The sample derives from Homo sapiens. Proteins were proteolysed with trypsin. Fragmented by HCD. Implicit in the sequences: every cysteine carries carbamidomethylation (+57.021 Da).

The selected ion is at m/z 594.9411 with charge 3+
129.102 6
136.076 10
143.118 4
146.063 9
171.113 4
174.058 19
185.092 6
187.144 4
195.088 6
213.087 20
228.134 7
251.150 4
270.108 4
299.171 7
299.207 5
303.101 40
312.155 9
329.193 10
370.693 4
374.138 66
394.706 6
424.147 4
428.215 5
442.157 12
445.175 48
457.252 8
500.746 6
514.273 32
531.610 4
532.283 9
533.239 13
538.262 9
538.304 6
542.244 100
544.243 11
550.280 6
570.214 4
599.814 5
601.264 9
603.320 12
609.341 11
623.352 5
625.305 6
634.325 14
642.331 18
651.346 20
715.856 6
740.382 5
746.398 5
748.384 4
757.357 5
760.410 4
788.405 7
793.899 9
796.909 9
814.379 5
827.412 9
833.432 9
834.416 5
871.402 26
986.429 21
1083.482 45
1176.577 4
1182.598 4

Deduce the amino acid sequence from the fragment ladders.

The precursor's neutral mass is 1781.801 Da, given m/z 594.9411 and charge 3+.

y ladder from the C-terminus, baseline water + proton = 19.018:
y ion 329.193: +310.175 = a gap, not read here
y ion 457.252: +128.059 = a gap that may be Q, or A + G (this step gives no order)
y ion 514.273: +57.021 = G
y ion 642.331: +128.058 = Q
y ion 757.357: +115.026 = D
y ion 814.379: +57.022 = G
y ion 871.402: +57.023 = G
y ion 986.429: +115.027 = D
y ion 1083.482: +97.053 = P
Taking the last y ion from MH+ leaves 699.33 = a gap, not read here

b series | from N-terminus | start H+ (1.007):
b1 174.058: +173.051 = M with the terminal +42.01
b2 303.101: +129.043 = E
b3 374.138: +71.037 = A
b4 445.175: +71.037 = A
b5 544.243: +99.068 = V
b6 601.264: +57.021 = G

Joining the ladders at b 601.264 and y 1083.482: 99.07 = V

Putting the steps together: [+42.0106]-MEAAVGVPDGGDQG<128.059><310.175>. This is not a full sequence.

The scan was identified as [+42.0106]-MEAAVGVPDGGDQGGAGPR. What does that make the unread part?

- GA: calculated 128.059, observed 128.059
- GPR: calculated 310.175, observed 310.175
Total: 1781.800 Da calculated, 1781.801 Da from the precursor.

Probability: 99%
Assignments: 143.118 -> int. AV-CO, 146.063 -> a1, 171.113 -> int. AV, 174.058 -> b1, 185.092 -> int. PD-CO, 213.087 -> int. PD, 228.134 -> int. AVG, 270.108 -> int. PDG, 299.171 -> int. AAVG, 303.101 -> b2, 312.155 -> int. VPD, 329.193 -> y3, 374.138 -> b3, 442.157 -> int. PDGGD, 445.175 -> b4, 457.252 -> y5, 514.273 -> y6, 533.239 -> y12-H2O^2, 542.244 -> y12^2, 544.243 -> b5, 570.214 -> int. PDGGDQ, 601.264 -> b6, 625.305 -> y7-NH3, 642.331 -> y7, 757.357 -> y8, 814.379 -> y9, 871.402 -> y10, 986.429 -> y11, 1083.482 -> y12